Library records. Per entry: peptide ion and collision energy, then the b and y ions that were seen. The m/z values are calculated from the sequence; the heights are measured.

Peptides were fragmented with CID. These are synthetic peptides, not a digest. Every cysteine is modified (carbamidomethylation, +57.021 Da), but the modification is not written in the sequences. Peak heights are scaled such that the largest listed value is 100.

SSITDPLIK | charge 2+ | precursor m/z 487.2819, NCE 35
147.113 : 10 [y1] | 175.071 : 11 [b2] | 235.670 : 1 [y4++] | 260.197 : 11 [y2] | 288.155 : 7 [b3] | 293.184 : 2 [y5++] | 343.708 : 2 [y6++] | 373.281 : 2 [y3]
389.203 : 15 [b4] | 400.250 : 48 [y7++] | 443.766 : 6 [y8++] | 470.334 : 35 [y4] | 504.230 : 5 [b5] | 585.361 : 22 [y5] | 601.283 : 4 [b6] | 686.408 : 100 [y6]
714.367 : 6 [b7] | 799.492 : 41 [y7] | 827.451 : 16 [b8] | 886.524 : 1 [y8]

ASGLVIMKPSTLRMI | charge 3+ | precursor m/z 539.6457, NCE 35
159.076 : 1 [b2] | 210.125 : 1 [y3++] | 216.098 : 2 [b3] | 263.142 : 1 [y2] | 317.191 : 1 [y5++] | 329.182 : 11 [b4] | 400.739 : 9 [b8++] | 409.234 : 24 [y7++]
419.243 : 1 [y3] | 428.250 : 21 [b5] | 473.281 : 16 [y8++] | 532.328 : 2 [y4] | 538.801 : 1 [y9++] | 543.305 : 1 [b11++] | 595.343 : 52 [y10++] | 633.375 : 1 [y5]
644.878 : 100 [y11++] | 672.375 : 5 [b7] | 701.420 : 5 [y12++] | 720.407 : 2 [y6] | 729.930 : 40 [y13++] | 743.418 : 5 [b14++] | 773.446 : 7 [y14++] | 800.470 : 6 [b8]
817.460 : 23 [y7] | 945.555 : 1 [y8] | 984.555 : 1 [b10]

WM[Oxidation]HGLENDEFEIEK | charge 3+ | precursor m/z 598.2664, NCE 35
195.123 : 2 [y3++] | 236.094 : 1 [b3++] | 276.155 : 9 [y2] | 321.147 : 4 [b5++] | 333.179 : 9 [y5++] | 334.122 : 8 [b2] | 385.668 : 11 [b6++] | 389.239 : 18 [y3]
442.690 : 17 [b7++] | 455.214 : 8 [y7++] | 471.181 : 6 [b3] | 500.203 : 66 [b8++] | 512.235 : 27 [y8++] | 518.282 : 34 [y4] | 528.202 : 6 [b4] | 564.724 : 54 [b9++]
576.756 : 47 [y9++] | 638.259 : 14 [b10++] | 641.286 : 20 [b5] | 665.350 : 100 [y5] | 702.780 : 22 [b11++] | 730.339 : 16 [y12++] | 759.322 : 11 [b12++] | 770.329 : 17 [b6]
794.393 : 36 [y6] | 803.856 : 7 [y13++] | 823.843 : 18 [b13++] | 884.372 : 7 [b7] | 909.420 : 40 [y7] | 999.399 : 4 [b8] | 1023.463 : 19 [y8] | 1128.442 : 2 [b9]
1152.505 : 2 [y9] | 1275.510 : 1 [b10] | 1404.552 : 1 [b11]

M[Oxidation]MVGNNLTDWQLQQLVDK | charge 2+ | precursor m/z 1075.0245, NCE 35
361.208 : 10 [y3] | 378.152 : 8 [b3] | 435.173 : 5 [b4] | 474.292 : 24 [y4] | 549.216 : 5 [b5] | 579.319 : 3 [y9++] | 602.351 : 25 [y5] | 663.259 : 4 [b6]
687.357 : 9 [y11++] | 730.409 : 37 [y6] | 776.343 : 13 [b7] | 800.920 : 8 [y13++] | 843.493 : 68 [y7] | 857.942 : 1 [y14++] | 877.391 : 12 [b8] | 886.452 : 23 [y15++]
935.987 : 46 [y16++] | 971.552 : 65 [y8] | 992.418 : 33 [b9] | 1001.507 : 10 [y17++] | 1157.631 : 73 [y9] | 1178.497 : 15 [b10] | 1272.658 : 75 [y10] | 1306.555 : 21 [b11]
1373.706 : 100 [y11] | 1419.640 : 18 [b12] | 1486.790 : 30 [y12] | 1547.698 : 17 [b13] | 1600.833 : 22 [y13] | 1675.757 : 11 [b14] | 1714.876 : 9 [y14] | 1771.897 : 39 [y15]
1788.841 : 15 [b15] | 1870.966 : 19 [y16] | 1887.909 : 13 [b16]

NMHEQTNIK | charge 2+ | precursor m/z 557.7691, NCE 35
238.147 : 1 [y4++] | 246.091 : 3 [b2] | 256.600 : 1 [b4++] | 260.197 : 3 [y2] | 302.177 : 1 [y5++] | 320.629 : 1 [b5++] | 371.153 : 1 [b6++] | 374.240 : 3 [y3]
383.150 : 7 [b3] | 428.174 : 2 [b7++] | 435.227 : 100 [y7++] | 475.287 : 5 [y4] | 484.716 : 3 [b8++] | 500.748 : 14 [y8++] | 512.192 : 8 [b4] | 603.346 : 8 [y5]
640.251 : 3 [b5] | 732.389 : 24 [y6] | 741.298 : 3 [b6] | 855.341 : 4 [b7] | 869.448 : 21 [y7] | 968.425 : 8 [b8] | 1000.488 : 1 [y8]

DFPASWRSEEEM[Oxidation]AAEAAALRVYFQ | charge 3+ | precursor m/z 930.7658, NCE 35
263.103 : 1 [b2] | 294.145 : 6 [y2] | 360.155 : 1 [b3] | 413.235 : 1 [y6++] | 431.193 : 1 [b4] | 457.208 : 2 [y3] | 474.222 : 1 [b8++] | 484.272 : 1 [y8++]
518.225 : 1 [b5] | 556.277 : 2 [y4] | 584.311 : 1 [y10++] | 603.265 : 1 [b10++] | 655.349 : 1 [y12++] | 667.786 : 1 [b11++] | 704.304 : 1 [b6] | 712.378 : 6 [y5]
741.304 : 1 [b12++] | 776.822 : 1 [b13++] | 793.388 : 1 [y14++] | 825.462 : 4 [y6] | 857.909 : 11 [y15++] | 860.405 : 3 [b7] | 876.862 : 4 [b15++] | 896.499 : 4 [y7]
912.381 : 7 [b16++] | 922.430 : 2 [y16++] | 947.899 : 4 [b17++] | 967.536 : 2 [y8] | 983.418 : 9 [b18++] | 1038.573 : 2 [y9] | 1039.960 : 11 [b19++] | 1076.480 : 1 [b9]
1118.010 : 21 [b20++] | 1137.036 : 1 [y19++] | 1167.545 : 33 [b21++] | 1167.616 : 33 [y10] | 1205.522 : 1 [b10] | 1216.071 : 1 [y21++] | 1238.653 : 1 [y11] | 1249.076 : 100 [b22++]
1264.597 : 1 [y22++] | 1309.690 : 1 [y12] | 1322.610 : 31 [b23++] | 1334.565 : 1 [b11] | 1338.132 : 1 [y23++] | 1456.725 : 1 [y13] | 1481.600 : 1 [b12] | 1552.637 : 1 [b13]
1585.768 : 1 [y14] | 1623.674 : 1 [b14] | 1714.811 : 1 [y15] | 1752.717 : 1 [b15] | 1823.754 : 1 [b16]

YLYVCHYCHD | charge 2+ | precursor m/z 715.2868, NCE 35
271.104 : 7 [y2] | 277.155 : 15 [b2] | 431.134 : 7 [y3] | 440.218 : 22 [b3] | 446.147 : 4 [y6++] | 495.681 : 5 [y7++] | 539.286 : 4 [b4] | 577.213 : 100 [y8++]
580.239 : 1 [b8++] | 594.198 : 16 [y4] | 633.755 : 17 [y9++] | 648.768 : 35 [b9++] | 699.317 : 3 [b5] | 731.257 : 21 [y5] | 836.376 : 13 [b6] | 891.287 : 64 [y6]
990.356 : 46 [y7] | 999.439 : 10 [b7] | 1153.419 : 46 [y8] | 1159.470 : 18 [b8] | 1266.503 : 1 [y9]

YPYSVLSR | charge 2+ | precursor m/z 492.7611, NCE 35
175.119 : 1 [y1] | 237.655 : 1 [y4++] | 261.123 : 18 [b2] | 262.151 : 7 [y2] | 362.703 : 12 [y6++] | 375.235 : 13 [y3] | 411.229 : 100 [y7++] | 424.187 : 8 [b3]
474.303 : 15 [y4] | 511.219 : 3 [b4] | 561.336 : 31 [y5] | 610.287 : 3 [b5] | 723.371 : 2 [b6] | 724.399 : 61 [y6] | 810.403 : 1 [b7] | 821.452 : 14 [y7]

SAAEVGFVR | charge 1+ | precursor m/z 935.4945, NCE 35
274.187 : 1 [y2] | 359.156 : 5 [b4] | 421.256 : 2 [y3] | 458.225 : 3 [b5] | 478.277 : 6 [y4] | 515.246 : 4 [b6] | 577.346 : 100 [y5] | 662.314 : 9 [b7]
706.388 : 3 [y6] | 761.383 : 4 [b8] | 777.425 : 5 [y7] | 848.462 : 3 [y8]

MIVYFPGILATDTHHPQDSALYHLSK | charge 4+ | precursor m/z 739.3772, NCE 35
234.145 : 1 [y2] | 245.132 : 16 [b2] | 344.200 : 11 [b3] | 345.182 : 1 [y9+++] | 416.240 : 1 [y7++] | 484.288 : 1 [y4] | 507.264 : 3 [b4] | 511.592 : 1 [y13+++]
545.274 : 1 [y14+++] | 566.289 : 1 [b15+++] | 583.617 : 1 [y15+++] | 598.640 : 1 [b16+++] | 617.299 : 1 [y16+++] | 629.825 : 3 [y11++] | 647.351 : 3 [y5] | 654.332 : 3 [b5]
678.673 : 16 [y18+++] | 679.668 : 4 [b18+++] | 698.354 : 1 [y12++] | 732.358 : 1 [b20+++] | 760.435 : 1 [y6] | 766.884 : 2 [y13++] | 767.726 : 49 [y21+++] | 770.053 : 4 [b21+++]
780.400 : 1 [b14++] | 808.406 : 1 [b7] | 817.408 : 100 [y14++] | 824.407 : 1 [b22+++] | 831.472 : 2 [y7] | 848.929 : 2 [b15++] | 904.126 : 5 [y24+++] | 907.788 : 1 [b24+++]
918.504 : 1 [y8] | 921.490 : 2 [b8] | 925.445 : 6 [y16++] | 936.799 : 1 [b25+++] | 960.964 : 6 [y17++] | 961.485 : 6 [b17++] | 1017.506 : 8 [y18++] | 1018.999 : 2 [b18++]
1033.531 : 1 [y9] | 1034.574 : 1 [b9] | 1074.048 : 1 [y19++] | 1105.611 : 1 [b10] | 1151.085 : 12 [y21++] | 1224.619 : 3 [y22++] | 1306.151 : 2 [y23++] | 1404.694 : 1 [b25++]

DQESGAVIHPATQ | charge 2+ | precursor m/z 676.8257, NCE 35
244.093 : 24 [b2] | 248.124 : 3 [y2] | 319.161 : 1 [y3] | 373.135 : 21 [b3] | 383.216 : 1 [y7++] | 416.214 : 41 [y4] | 447.246 : 1 [y9++] | 460.167 : 14 [b4]
469.222 : 1 [b9++] | 517.189 : 7 [b5] | 553.267 : 100 [b11++] | 553.273 : 100 [y5] | 555.283 : 10 [y11++] | 588.226 : 38 [b6] | 603.791 : 20 [b12++] | 619.312 : 5 [y12++]
666.357 : 56 [y6] | 687.294 : 24 [b7] | 765.425 : 91 [y7] | 800.378 : 71 [b8] | 836.462 : 21 [y8] | 893.484 : 53 [y9] | 937.437 : 62 [b9] | 980.516 : 67 [y10]
1034.490 : 1 [b10] | 1105.527 : 10 [b11] | 1109.559 : 53 [y11] | 1206.575 : 10 [b12] | 1237.617 : 1 [y12]